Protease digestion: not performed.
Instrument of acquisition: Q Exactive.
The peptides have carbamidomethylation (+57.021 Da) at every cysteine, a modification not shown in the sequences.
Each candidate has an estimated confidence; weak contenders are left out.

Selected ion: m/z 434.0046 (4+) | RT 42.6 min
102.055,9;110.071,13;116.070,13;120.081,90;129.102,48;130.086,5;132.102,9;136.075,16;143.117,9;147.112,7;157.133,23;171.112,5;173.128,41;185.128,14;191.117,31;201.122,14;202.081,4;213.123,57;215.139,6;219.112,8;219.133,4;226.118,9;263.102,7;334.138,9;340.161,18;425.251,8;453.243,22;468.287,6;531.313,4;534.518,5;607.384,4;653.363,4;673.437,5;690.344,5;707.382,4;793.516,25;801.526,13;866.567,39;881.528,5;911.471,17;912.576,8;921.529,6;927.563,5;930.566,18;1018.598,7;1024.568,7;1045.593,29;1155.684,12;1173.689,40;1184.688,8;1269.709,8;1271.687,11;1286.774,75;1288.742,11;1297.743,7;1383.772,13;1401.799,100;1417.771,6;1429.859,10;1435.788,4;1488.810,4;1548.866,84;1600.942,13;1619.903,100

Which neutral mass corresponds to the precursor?
1731.989 Da, where the mass equals 4 times (m/z − 1.00728).

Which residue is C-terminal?
Leucine or isoleucine, written L/I.

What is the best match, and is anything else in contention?
LAFDLKDEKKRGLSL (near certain)

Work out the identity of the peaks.
1619.90 [y14+], 120.08 [imm. F], 1548.87 [y13+], 1286.77 [y11+], 1173.69 [y10+], 191.12 [int. AF-CO], 1045.59 [y9+], 157.13 [a2+], 930.57 [y8+], 185.13 [b2+], 201.12 [y2-H2O+], 801.53 [y7+], 1383.77 [b12-H2O+], 1155.68 [y10-H2O+], 102.06 [imm. E], 132.10 [y1+], 334.14 [int. AFD], 143.12 [int. GL-CO], 219.11 [int. AF], 263.10 [int. FD], 673.44 [y6+], 171.11 [int. GL], 219.13 [y2+]

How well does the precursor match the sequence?
Against the calculated m/z of 434.0044, the error is +0.6 ppm.

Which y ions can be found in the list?
y1, y2, y6, y7, y8, y9, y10, y11, y13 and y14.

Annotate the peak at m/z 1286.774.
Peak m/z 1286.774 -> y11+: the last 11 residues (LKDEKKRGLSL), charge 1+.

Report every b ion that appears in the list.
b2.